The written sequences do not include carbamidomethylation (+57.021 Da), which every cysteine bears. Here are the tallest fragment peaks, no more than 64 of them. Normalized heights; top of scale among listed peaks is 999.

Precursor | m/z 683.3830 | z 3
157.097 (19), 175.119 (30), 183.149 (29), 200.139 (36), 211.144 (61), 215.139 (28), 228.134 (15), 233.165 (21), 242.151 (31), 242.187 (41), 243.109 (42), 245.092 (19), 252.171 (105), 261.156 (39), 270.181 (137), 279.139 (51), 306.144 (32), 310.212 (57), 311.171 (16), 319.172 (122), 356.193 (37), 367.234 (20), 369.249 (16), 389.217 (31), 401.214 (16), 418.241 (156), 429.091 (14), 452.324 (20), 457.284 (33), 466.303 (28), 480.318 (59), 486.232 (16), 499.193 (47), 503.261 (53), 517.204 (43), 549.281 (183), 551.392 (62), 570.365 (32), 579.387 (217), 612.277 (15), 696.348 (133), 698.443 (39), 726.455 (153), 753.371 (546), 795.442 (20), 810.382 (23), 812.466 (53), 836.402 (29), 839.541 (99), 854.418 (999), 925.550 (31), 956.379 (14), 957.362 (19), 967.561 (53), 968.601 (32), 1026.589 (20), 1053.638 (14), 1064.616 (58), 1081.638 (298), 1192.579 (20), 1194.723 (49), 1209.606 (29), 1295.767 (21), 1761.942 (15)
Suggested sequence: (fo)-KIPLVFLQNITGFMVGSR
How sure: 90%
Not ruled out: none
PTMs: formylation on the N-terminus
Elemental formula: C95H154N24O24S
Calculated mass: 2047.1289 Da
Mass error: -0.8 ppm
Explained intensity: 87%
Observed mass: 2047.127 Da
Order not fixed by the main ion series: Q8-N9, G16-S17
Peaks accounted for: 157.097: b1; 175.119: y1; 183.149: int IP-CO; 200.139: int NI-CO; 211.144: int IP; 215.139: int IT; 228.134: int NI; 242.151: int LQ; 242.187: a2; 243.109: int QN; 252.171: b2-H2O; 270.181: b2; 306.144: int TGF; 310.212: int PLV; 319.172: y3; 356.193: int LQN; 367.234: b3; 389.217: int FLQ; 401.214: y4-NH3; 418.241: y4; 452.324: a4; 457.284: int PLVF; 480.318: b4; 503.261: int FLQN; 549.281: y5; 551.392: a5; 570.365: int PLVFL; 579.387: b5; 696.348: y6; 726.455: b6; 753.371: y7; 836.402: y8-H2O; 839.541: b7; 854.418: y8; 1053.638: a9; 1064.616: b9-NH3; 1081.638: b9; 1192.579: y11-NH3; 1194.723: b10; 1209.606: y11; 1295.767: b11; 1761.942: y16-NH3

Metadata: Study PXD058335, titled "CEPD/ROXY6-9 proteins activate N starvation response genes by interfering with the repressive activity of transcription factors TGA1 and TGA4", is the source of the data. Biological source: Arabidopsis thaliana. Sample conditions: strain: Col-0; material: root; treatment: biotin 150 µM, 1 h; extract: streptavidin pull-down of biotinylated proteins. The protease used was trypsin. Recorded on Q Exactive HF. Note that fragments of known charge are reported as if singly charged.